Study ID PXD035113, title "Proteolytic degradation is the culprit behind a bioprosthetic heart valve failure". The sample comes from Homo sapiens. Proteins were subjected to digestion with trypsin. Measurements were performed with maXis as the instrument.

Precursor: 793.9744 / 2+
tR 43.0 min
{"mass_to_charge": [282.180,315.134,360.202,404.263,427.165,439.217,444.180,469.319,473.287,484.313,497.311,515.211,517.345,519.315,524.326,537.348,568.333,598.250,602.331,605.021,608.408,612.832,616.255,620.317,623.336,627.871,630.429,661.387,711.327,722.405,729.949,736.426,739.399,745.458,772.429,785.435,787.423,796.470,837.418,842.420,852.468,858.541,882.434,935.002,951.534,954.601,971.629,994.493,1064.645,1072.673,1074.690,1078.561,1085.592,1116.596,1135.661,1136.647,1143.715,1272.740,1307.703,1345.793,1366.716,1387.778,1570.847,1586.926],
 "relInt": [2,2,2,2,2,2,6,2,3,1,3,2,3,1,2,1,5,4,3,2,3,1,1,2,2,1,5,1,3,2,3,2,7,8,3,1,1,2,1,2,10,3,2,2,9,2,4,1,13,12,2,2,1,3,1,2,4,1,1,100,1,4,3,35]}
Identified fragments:
mz,ion
1345.793,y13
1064.645,y10
852.468,y8
951.534,y9
739.399,y7
568.333,y11^2
473.287,y5
602.331,y6
729.949,y14^2
282.180,internal PLA
360.202,y4
484.313,b9-18^2
1135.661,y11
Peptide: (+57.02)-ALPLALVLHELGAGR (0.85)
Modified residues: carbamidomethylation on the N-terminus
Calculated monoisotopic mass: 1585.9304 Da
Matched intensity: 49%
Backbone bonds with an ion: 10 of 14
Species: Homo sapiens
Measured neutral mass: 1585.934 Da
Stretches of unproven order: P3-L4, G12-R15